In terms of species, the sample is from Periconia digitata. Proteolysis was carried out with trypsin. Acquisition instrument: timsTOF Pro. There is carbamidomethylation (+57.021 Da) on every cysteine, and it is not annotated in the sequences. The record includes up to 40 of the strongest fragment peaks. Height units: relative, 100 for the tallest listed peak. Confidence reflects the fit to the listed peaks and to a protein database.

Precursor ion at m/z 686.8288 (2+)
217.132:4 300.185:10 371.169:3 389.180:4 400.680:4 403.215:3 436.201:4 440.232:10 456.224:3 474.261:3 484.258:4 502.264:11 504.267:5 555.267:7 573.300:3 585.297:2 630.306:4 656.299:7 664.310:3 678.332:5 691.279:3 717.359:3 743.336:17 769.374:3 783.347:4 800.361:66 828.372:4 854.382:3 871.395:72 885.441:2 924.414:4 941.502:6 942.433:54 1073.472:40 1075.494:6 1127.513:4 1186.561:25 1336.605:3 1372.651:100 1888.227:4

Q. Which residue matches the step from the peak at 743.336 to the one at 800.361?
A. Peak-to-peak difference 57.025; matches glycine (G), residue mass 57.021.

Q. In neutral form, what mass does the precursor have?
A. By the relation M = (m/z − 1.00728) × 2, M is 1371.643 Da.

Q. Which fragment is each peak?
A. 440.232 y(4); 555.267 y(5) +D; 656.299 y(6) +T; 743.336 y(7) +S; 800.361 y(8) +G; 400.680 y(8)(2+); 871.395 y(9) +A; 436.201 y(9)(2+); 942.433 y(10) +A; 1073.472 y(11) +M; 1186.561 y(12) +L; 300.185 b(3) +SVL; 502.264 b(5) +MA; 573.300 b(6) +A; 717.359 b(8) +GS; 1127.513 b(12); 783.347 y(8)-17; 854.382 y(9)-17; 924.414 y(10)-18; 484.258 b(5)-18; 1372.651 precursor

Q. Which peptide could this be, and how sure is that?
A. SVLMAAGSTDGHAR
Confidence in the match: high, 99%
Other candidates: n/a

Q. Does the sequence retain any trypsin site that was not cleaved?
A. No, none.

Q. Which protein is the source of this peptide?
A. Actin-related protein 2/3 complex subunit (PDIGIT_LOCUS14867, A0A9W4UV15), residues 156 to 169.

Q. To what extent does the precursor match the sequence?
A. Calc. m/z 686.8355, error -9.8 ppm.